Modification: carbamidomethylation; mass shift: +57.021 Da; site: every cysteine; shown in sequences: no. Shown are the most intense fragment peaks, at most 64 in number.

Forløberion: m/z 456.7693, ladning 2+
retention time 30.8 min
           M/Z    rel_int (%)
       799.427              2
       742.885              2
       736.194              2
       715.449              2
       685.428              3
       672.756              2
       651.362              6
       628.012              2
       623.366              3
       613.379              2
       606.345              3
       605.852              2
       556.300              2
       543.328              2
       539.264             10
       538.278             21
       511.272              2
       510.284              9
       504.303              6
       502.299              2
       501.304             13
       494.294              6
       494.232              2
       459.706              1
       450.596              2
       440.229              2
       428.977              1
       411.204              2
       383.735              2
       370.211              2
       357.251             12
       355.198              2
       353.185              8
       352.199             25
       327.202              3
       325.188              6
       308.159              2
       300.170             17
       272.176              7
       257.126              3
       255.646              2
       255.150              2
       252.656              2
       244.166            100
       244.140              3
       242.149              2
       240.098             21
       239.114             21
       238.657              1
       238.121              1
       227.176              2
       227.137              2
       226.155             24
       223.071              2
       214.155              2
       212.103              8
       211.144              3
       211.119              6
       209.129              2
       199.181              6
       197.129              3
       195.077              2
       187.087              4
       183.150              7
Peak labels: y2 (244.166), b3-H2O (352.199), y2-H2O (226.155), b4-H2O (538.278), b2-H2O (239.114), b2-NH3 (240.098), internal-LW (300.170), y3 (357.251), b4-NH3 (539.264), b3-NH3 (353.185), internal-IP-CO (183.150), internal-LW-CO (272.176), b5-H2O (651.362), b2 (257.126), internal-IP (211.144), y4 (543.328), internal-QL (242.149), y2-NH3 (227.137), b3 (370.211), internal-QL-CO (214.155)
ID: QQLWIPK, probability 90%
Molecular formula: C44H69N11O10
Calculated monoisotopic mass: 911.5229 Da
Error: +1.3 ppm
Intensity explained: 68%
Bond coverage: 4 of 6
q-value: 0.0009

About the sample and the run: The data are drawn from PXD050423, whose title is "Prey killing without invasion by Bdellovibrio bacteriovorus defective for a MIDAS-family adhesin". Sample details: organism: Escherichia coli prey with Bdellovibrio bacteriovorus predator; strain: B. bacteriovorus HD100 Δbd0875 on E. coli S17-1; material: empty bdelloplasts enriched by Percoll gradient; genotype: predator deletion of bd0875 (MIDAS adhesin). The protease used was trypsin. Instrument: Q Exactive, HCD.